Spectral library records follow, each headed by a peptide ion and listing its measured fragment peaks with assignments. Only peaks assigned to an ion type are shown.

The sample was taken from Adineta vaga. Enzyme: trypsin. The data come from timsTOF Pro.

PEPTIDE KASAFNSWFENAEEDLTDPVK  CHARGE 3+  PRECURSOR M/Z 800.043
244.093 69 int EN
343.236 378 y3
358.209 178 b4
391.161 136 int FEN
446.724 113 b8 2+
458.263 549 y4
505.278 232 b5
559.310 603 y5
615.801 74 y11 2+
619.318 268 b6
633.289 120 b11-NH3 2+
654.385 90 y6-H2O
672.391 408 y6
680.309 75 y12 2+
688.336 148 b7-H2O
706.355 526 b7
787.420 656 y7
855.359 93 b15-NH3 2+
874.409 217 b8-H2O
892.429 863 b8
916.463 576 y8
1039.499 812 b9
1045.506 981 y9
1099.535 79 y10-NH3
1116.541 381 y10
1168.547 825 b10
1230.575 344 y11
1282.587 721 b11
1336.595 268 b12-NH3
1353.623 999 b12
1359.627 90 y12
1465.637 191 b13-NH3
1482.665 216 b13
1506.702 189 y13
1583.709 116 a14
1611.683 77 b14
Conf.: confident, 99%

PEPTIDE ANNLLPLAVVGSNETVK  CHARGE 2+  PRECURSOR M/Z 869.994
272.138 13 a3
282.180 31 int PLA
300.130 175 b3
341.220 31 int NLL
342.177 64 int NNL
381.251 17 int PLAV
385.221 135 a4
395.202 20 b4-H2O
396.190 98 b4-NH3
413.215 370 b4
455.265 35 int NNLL
498.303 143 a5
509.273 245 b5-NH3
526.300 404 b5
590.317 40 y5
623.361 13 b6
677.346 34 y6
717.346 25 y7-NH3
719.411 23 b7-NH3
734.368 220 y7
736.439 20 b7
790.440 41 b8-NH3
807.480 22 b8
833.437 205 y8
906.530 44 b9
932.502 141 y9
1003.547 51 y10
1005.602 25 b10
1213.678 999 y12
1326.761 138 y13
Conf.: confident, 99%

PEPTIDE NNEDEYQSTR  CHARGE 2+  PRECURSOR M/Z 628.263
276.167 61 y2
341.110 309 b3-NH3
359.123 51 int NED
363.194 181 y3
456.131 74 b4-NH3
473.159 125 b4
491.263 472 y4
571.244 48 y9 2+
602.201 58 b5
619.743 94 p-NH3 2+
654.325 673 y5
765.362 129 y6-H2O
783.366 633 y6
880.367 171 y7-H2O
898.393 999 y7
1009.417 45 y8-H2O
1027.435 461 y8
Conf.: confident, 99%

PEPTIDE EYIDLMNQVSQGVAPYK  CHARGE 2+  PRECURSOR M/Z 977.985
265.118 160 a2
407.231 477 y3
474.204 108 int DLMN
478.269 627 y4
503.218 115 b4-H2O
521.226 397 b4
606.315 143 a5
616.302 366 b5-H2O
634.316 222 b5
634.360 311 y6
747.347 144 b6-H2O
765.346 230 b6
832.421 78 y8-NH3
849.447 999 y8
879.387 78 b7
948.518 300 y9
969.472 123 p-NH3 2+
989.436 79 b8-H2O
1076.580 85 y10
1089.495 237 b9-NH3
1190.620 566 y11
1321.661 339 y12
1434.744 74 y13
1531.745 174 y14-H2O
Conf.: confident, 99%

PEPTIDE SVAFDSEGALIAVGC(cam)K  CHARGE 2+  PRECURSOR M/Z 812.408
258.145 174 b3
334.142 86 int AFD
364.165 563 y3
377.222 97 a4
405.210 73 b4
463.235 460 y4
502.232 74 b5-H2O
520.241 240 b5
534.271 999 y5
601.297 45 y12-H2O 2+
610.305 134 y12 2+
647.357 599 y6
674.831 116 y13-H2O 2+
683.844 194 y13 2+
684.341 257 y13 2+ M+1
760.442 481 y7
803.397 321 p-H2O 2+
846.355 147 b9-H2O
864.374 66 b9
959.449 147 b10-H2O
977.466 96 b10
1090.555 131 b11
1104.571 295 y11
1105.581 317 y11 M+1
1201.579 105 y12-H2O
1219.599 688 y12
1348.655 254 y13-H2O
1366.665 248 y13
1419.698 267 y14-H2O
1437.710 617 y14
1536.763 71 y15
1623.808 602 p
Conf.: confident, 99%